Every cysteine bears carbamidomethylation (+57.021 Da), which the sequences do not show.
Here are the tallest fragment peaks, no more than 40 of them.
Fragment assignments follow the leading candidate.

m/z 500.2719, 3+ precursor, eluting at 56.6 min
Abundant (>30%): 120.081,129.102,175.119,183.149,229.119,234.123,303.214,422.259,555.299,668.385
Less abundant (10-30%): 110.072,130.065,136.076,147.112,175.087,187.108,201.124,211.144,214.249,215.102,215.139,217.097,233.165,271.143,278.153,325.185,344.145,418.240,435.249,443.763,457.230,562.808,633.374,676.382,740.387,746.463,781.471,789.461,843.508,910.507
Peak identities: y1+ +R = 175.119, y2+ +K = 303.214, y3+ +D = 418.240, y4+ +H = 555.299, y4++ = 278.153, y5+ +L = 668.385, y6+ +I = 781.471, y7+ +E = 910.507, y9++ +DV = 562.808, a2+ = 234.123, internal DV-CO = 187.108, internal LD-CO = 201.124, internal DV = 215.102, internal LD = 229.119, internal DVE = 344.145, internal LDVE = 457.230, immonium H = 110.072, immonium F = 120.081
Best hit: NFLDVEILHDKR
Assignment confidence: 99%
Formula: C67H107N19O20 | Bond coverage: 8 of 11 | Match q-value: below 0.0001 | Source protein: Uncharacterized protein (DPMN_034382, A0A9D4M7G5) | Organism: Dreissena polymorpha | Measured neutral mass: 1497.794 Da | Residues whose order the peaks leave open: N1-L3, D4-V5

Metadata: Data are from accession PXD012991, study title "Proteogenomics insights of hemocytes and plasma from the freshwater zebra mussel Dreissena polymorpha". Sample organism: Dreissena polymorpha. Proteins were cut into peptides with trypsin. The experiment used Q Exactive as its mass spectrometer.